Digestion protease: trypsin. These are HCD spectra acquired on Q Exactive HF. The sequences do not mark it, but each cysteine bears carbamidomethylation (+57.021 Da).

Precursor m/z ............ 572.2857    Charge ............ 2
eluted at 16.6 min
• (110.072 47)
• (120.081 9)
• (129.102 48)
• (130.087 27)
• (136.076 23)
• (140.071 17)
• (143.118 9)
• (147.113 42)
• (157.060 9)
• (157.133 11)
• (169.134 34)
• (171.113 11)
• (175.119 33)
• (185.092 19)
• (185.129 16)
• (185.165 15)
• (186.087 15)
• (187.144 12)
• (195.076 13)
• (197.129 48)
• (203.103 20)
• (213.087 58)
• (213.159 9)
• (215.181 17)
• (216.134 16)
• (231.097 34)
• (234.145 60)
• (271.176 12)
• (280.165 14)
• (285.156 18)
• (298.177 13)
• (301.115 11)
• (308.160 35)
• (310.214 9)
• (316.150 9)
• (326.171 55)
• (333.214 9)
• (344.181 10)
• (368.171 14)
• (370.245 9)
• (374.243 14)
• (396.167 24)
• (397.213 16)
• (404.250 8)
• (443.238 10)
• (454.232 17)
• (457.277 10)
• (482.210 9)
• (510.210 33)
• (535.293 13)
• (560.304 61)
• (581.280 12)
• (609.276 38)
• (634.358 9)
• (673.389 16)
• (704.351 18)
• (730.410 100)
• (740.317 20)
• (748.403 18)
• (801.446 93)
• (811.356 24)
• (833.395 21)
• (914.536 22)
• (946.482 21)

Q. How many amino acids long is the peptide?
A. Its length is 10 residues.

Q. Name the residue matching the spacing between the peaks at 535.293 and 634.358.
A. The distance between the peaks is 99.065, which fits the residue mass of valine (V), 99.068.

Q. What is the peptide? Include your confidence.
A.
1. [-17.0265]-QFHNVMAVSK (prob. 99%)

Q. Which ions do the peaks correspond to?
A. y1 +K at 147.113, y2 +S at 234.145, y3 +V at 333.214, y4 +A at 404.250, y5 +M at 535.293, y6 +V at 634.358, y7 +N at 748.403, y8²⁺ +H at 443.238, b3 +[-17.0265]-QFH at 396.167, b4 +N at 510.210, b5 +V at 609.276, b6 +M at 740.317, b7 +A at 811.356, y1-H2O at 129.102, y1-NH3 at 130.087, y2-H2O at 216.134, a3 at 368.171, a5 at 581.280, immonium H at 110.072, immonium F at 120.081
Likely also present: ETIAGLGENIK/2 at m/z 572.82, with b2 at 231.097, b3 at 344.181, y3 at 374.243, y5 at 560.304, y6 at 673.389, y7 at 730.410, y8 at 801.446, y9 at 914.536